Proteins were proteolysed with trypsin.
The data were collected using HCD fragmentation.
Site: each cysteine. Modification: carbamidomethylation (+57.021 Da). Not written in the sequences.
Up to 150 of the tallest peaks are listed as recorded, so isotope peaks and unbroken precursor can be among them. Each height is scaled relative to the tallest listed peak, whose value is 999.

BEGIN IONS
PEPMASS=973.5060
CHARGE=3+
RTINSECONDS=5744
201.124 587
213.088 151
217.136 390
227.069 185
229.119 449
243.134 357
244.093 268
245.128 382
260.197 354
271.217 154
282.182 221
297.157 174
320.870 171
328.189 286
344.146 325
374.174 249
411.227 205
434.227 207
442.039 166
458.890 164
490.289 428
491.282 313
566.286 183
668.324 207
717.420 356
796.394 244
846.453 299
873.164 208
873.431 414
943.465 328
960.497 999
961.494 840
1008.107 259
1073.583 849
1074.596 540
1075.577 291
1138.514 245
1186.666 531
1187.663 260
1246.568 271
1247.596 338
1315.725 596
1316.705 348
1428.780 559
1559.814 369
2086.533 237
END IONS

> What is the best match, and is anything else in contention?
EVVTNSEISETGIMIEILNENLTEIK
Confidence: 0.99

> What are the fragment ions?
{"260.20": "y2", "490.29": "y4", "717.42": "y6", "846.45": "y7", "960.50": "y8", "1073.58": "y9", "1186.67": "y10", "1315.73": "y11", "1428.78": "y12", "1559.81": "y13", "229.12": "b2", "328.19": "b3", "1246.57": "b12", "943.47": "y8-NH3", "411.23": "b4-H2O", "201.12": "a2", "243.13": "EI internal", "244.09": "NE internal", "374.17": "MIE internal", "961.49": "y8 13C", "1187.66": "y10 13C"}